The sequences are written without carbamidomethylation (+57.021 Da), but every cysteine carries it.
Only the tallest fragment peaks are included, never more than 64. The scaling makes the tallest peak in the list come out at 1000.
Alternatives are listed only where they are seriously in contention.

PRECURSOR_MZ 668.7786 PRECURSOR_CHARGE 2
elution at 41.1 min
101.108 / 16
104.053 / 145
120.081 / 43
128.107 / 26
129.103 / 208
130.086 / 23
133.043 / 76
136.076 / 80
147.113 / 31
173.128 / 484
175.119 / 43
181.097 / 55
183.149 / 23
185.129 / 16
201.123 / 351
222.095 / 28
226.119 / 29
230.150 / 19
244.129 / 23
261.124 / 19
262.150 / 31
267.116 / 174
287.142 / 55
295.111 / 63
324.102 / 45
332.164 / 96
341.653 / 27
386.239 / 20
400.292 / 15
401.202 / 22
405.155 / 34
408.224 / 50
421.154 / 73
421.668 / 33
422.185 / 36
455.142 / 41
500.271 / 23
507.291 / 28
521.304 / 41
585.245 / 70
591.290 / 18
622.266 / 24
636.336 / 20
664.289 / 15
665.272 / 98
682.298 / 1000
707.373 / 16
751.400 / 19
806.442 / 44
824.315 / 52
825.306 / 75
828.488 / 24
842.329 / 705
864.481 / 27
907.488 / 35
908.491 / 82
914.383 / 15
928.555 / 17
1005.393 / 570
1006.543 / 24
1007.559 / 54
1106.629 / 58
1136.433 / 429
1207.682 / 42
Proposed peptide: SIMYCPYCSR [0.99]
Modifications: only the fixed ones
Elemental formula: C56H85N15O17S3
Calculated mass: 1335.5410 Da
Share of listed intensity explained: 79%
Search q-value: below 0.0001
Protein: Nucleic acid-binding protein (FUT82_13300, A0A0B7GRU6)
Location: 221-230
Residues whose order the peaks leave open: S1-I2
Interpreted peaks: 104.053 imm M, 133.043 imm C(cam), 136.076 imm Y, 173.128 a2, 175.119 y1, 201.123 b2, 261.124 PY internal, 262.150 y2, 267.116 MY-CO internal, 295.111 MY internal, 324.102 YC internal, 332.164 b3, 341.653 y5++, 405.155 y3-NH3, 421.154 YCP internal, 421.668 y6++, 422.185 y3, 455.142 MYC internal, 585.245 y4, 664.289 y5-H2O, 665.272 y5-NH3, 682.298 y5, 824.315 y6-H2O, 825.306 y6-NH3, 842.329 y6, 1005.393 y7, 1136.433 y8

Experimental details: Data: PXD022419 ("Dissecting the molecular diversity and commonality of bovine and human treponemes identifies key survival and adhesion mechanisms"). The enzyme used for digestion was trypsin. Spectra were acquired on Q Exactive.